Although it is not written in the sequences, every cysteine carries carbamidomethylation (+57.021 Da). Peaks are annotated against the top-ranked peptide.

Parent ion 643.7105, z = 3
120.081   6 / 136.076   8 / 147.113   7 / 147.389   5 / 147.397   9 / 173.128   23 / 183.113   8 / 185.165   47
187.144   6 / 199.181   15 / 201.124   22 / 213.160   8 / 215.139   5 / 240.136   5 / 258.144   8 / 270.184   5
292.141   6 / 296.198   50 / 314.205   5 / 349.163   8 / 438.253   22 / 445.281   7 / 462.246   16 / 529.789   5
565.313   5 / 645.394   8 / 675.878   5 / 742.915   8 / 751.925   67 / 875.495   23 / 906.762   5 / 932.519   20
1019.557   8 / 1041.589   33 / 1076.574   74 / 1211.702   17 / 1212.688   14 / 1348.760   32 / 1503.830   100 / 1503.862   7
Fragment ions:
- y1, 147.11
- y4, 445.28
- y6, 645.39
- y10, 1041.59
- y12, 1211.70
- y13, 1348.76
- y15^2+, 751.93
- b2, 201.12
- b3, 314.21
- b15^2+, 742.92
- y2-NH3, 258.14
- b2-H2O, 183.11
- b3-H2O, 296.20
- a2, 173.13
- int(TL-CO), 187.14
- int(TL), 215.14
- int(VAV), 270.18
- int(PGH), 292.14
- int(PGHG), 349.16
- int(PGHGI), 462.25
Shortlist:
* VTLIPGHGIGPEITVAVQK (confidence 99%)
PTMs: none
Formula: C88H149N23O25
Monoisotopic mass: 1928.1095 Da
Bond coverage: 9 of 18
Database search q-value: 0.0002
Measured neutral mass: 1928.110 Da

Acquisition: Species listed for the study: Spodoptera frugiperda and Trichoplusia ni. The proteins had been digested by trypsin. Fragment peaks have been charge-reduced to 1+ wherever their charge could be determined.